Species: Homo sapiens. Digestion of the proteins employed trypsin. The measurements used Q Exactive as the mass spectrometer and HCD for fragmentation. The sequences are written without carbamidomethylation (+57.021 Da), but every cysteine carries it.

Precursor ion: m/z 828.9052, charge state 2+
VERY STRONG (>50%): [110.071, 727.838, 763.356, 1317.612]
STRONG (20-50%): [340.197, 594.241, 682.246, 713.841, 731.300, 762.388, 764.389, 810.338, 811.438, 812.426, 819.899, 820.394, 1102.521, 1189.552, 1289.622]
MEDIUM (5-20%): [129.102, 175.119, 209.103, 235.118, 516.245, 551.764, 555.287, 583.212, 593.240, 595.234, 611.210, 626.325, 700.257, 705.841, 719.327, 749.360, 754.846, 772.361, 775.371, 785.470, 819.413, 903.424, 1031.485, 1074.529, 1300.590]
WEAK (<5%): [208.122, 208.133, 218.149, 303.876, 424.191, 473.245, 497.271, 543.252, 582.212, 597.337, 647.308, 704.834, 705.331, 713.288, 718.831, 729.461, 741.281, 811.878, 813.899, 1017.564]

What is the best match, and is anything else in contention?
RASASSSQQQASQHAL
Match probability: 99%

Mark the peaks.
110.071 is imm H; 209.103 is int. HA; 340.197 is y3; 424.191 is int. ASQH; 473.245 is b5; 516.245 is b10²⁺; 543.252 is b6-NH3; 551.764 is b11²⁺; 555.287 is y5; 626.325 is y6; 647.308 is b7; 718.831 is b14-H2O²⁺; 719.327 is b14-NH3²⁺; 727.838 is b14²⁺; 754.846 is b15-NH3²⁺; 763.356 is b15²⁺; 775.371 is b8; 819.899 is parent-H2O²⁺; 820.394 is parent-NH3²⁺; 903.424 is b9; 1031.485 is b10; 1074.529 is a11; 1102.521 is b11; 1189.552 is b12; 1289.622 is a13; 1300.590 is b13-NH3; 1317.612 is b13